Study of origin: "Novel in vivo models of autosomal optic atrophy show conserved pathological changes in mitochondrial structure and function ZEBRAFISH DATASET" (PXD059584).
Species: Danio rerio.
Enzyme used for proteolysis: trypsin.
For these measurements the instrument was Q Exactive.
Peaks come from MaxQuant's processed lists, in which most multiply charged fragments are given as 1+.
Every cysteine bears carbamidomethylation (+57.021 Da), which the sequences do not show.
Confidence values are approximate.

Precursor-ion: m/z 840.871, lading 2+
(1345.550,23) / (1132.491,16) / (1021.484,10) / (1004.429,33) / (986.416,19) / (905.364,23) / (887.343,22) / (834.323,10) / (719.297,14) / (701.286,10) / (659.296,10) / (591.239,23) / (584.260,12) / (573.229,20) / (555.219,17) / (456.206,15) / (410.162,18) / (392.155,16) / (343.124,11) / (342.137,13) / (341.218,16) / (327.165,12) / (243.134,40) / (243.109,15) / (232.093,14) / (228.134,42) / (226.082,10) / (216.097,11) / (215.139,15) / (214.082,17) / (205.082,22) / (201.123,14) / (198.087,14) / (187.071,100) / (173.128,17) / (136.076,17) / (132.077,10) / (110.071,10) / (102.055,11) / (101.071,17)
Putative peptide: EGGPSYQDAVQSGSLEG (99%)
PTMs: none; Explained intensity: 78%; Bond coverage: 8 of 16; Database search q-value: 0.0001; Protein match: T-complex protein 1 subunit alpha (tcp1, Q9W792); Measured neutral mass: 1679.727 Da
What each peak is: {"101.071": "immonium Q", "102.055": "a1", "136.076": "immonium Y", "173.128": "int(SL-CO)", "187.071": "b2", "201.123": "int(SL)", "205.082": "y2", "214.082": "int(SGS-H2O)", "215.139": "int(LE-CO)", "216.097": "a3", "226.082": "b3-H2O", "228.134": "int(VQ)", "232.093": "int(SGS)", "243.134": "int(LE)", "410.162": "b5-H2O", "573.229": "b6-H2O", "591.239": "b6", "659.296": "y7-H2O", "701.286": "b7-H2O", "719.297": "b7", "834.323": "b8", "887.343": "b9-H2O", "905.364": "b9", "986.416": "b10-H2O", "1004.429": "b10", "1132.491": "b11", "1345.550": "b14-H2O"}